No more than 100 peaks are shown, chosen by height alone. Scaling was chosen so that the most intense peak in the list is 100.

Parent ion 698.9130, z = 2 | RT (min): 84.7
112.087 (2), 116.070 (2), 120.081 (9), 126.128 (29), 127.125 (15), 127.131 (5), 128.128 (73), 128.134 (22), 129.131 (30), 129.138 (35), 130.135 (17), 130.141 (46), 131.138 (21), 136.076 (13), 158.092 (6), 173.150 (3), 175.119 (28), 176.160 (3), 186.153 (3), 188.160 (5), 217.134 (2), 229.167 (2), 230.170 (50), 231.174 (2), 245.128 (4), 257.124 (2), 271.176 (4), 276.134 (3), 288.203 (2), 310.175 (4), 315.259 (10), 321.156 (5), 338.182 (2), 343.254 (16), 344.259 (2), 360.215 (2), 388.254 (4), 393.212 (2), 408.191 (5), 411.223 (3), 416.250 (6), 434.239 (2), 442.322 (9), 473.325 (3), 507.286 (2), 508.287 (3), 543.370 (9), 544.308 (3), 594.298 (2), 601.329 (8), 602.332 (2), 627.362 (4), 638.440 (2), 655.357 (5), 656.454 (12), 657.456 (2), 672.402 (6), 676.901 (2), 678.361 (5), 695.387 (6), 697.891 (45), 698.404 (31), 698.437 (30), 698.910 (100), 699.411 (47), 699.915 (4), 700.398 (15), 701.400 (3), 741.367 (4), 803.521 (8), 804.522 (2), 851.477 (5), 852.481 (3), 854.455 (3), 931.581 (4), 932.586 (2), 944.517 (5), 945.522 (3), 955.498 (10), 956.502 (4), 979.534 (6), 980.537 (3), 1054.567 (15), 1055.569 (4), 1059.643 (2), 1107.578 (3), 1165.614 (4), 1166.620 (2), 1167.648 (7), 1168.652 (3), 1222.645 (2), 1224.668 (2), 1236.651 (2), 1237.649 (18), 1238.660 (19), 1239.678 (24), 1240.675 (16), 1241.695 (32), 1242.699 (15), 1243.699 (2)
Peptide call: [TMT6plex]-LVTLFQQYR
Match probability: 99%
Chemical formula: C63[13C]4H106N15[15N]O16; Share of listed intensity explained: 62%; Bonds covered: 8 of 8; Protein: Cyanobacterial aminoacyl-tRNA synthetase CAAD domain-containing protein (Synpcc7942_1832, Q31M57); Protein positions: 65-73; Measured neutral mass: 1395.811 Da; Order not fixed by the main ion series: none
Fragment ions:
- y1, 175.119
- y2, 338.182
- y4, 594.298
- y5, 741.367
- y6, 854.455
- y7, 955.498
- y8, 1054.567
- b1, 343.254
- b2, 442.322
- b3, 543.370
- b4, 656.454
- b5, 803.521
- b6, 931.581
- b7, 1059.643
- y1-NH3, 158.092
- y2-NH3, 321.156
- b4-H2O, 638.440
- a1, 315.259
- precursor 2+, 698.910
- imm(R-NH3), 112.087
- imm(F), 120.081
- imm(Y), 136.076
- cleaved tag, 230.170
- reporter ion, 126.128
- reporter ion, 127.125
- reporter ion, 127.131
- reporter ion, 128.128
- reporter ion, 128.134
- reporter ion, 129.131
- reporter ion, 129.138
- reporter ion, 130.135
- reporter ion, 130.141
- reporter ion, 131.138
- cleaved tag M+1, 231.174
- b1 M+1, 344.259
- b4 M+1, 657.456
- precursor 2+ M+1, 699.411
- precursor 2+ M+2, 699.915
- b5 M+1, 804.522
- b6 M+1, 932.586
- y7 M+1, 956.502
- y8 M+1, 1055.569
Likely also present: [TMT6plex]-WQGVPFYLR, charge 2, m/z 697.89; its peaks: y2 288.203, b2 544.308, b3 601.329, y5 695.387, b4 700.398, y7 851.477, b6 944.517, y8 979.534, b7 1107.578

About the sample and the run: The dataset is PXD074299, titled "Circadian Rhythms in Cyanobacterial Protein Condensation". Source organism: Synechococcus elongatus PCC 7942 = FACHB-805. Conditions of this sample: strain: PCC 7942; time: dusk; extract: insoluble pellet fraction. Enzyme: trypsin. The instrument was Orbitrap Fusion Lumos, and the fragmentation method was HCD.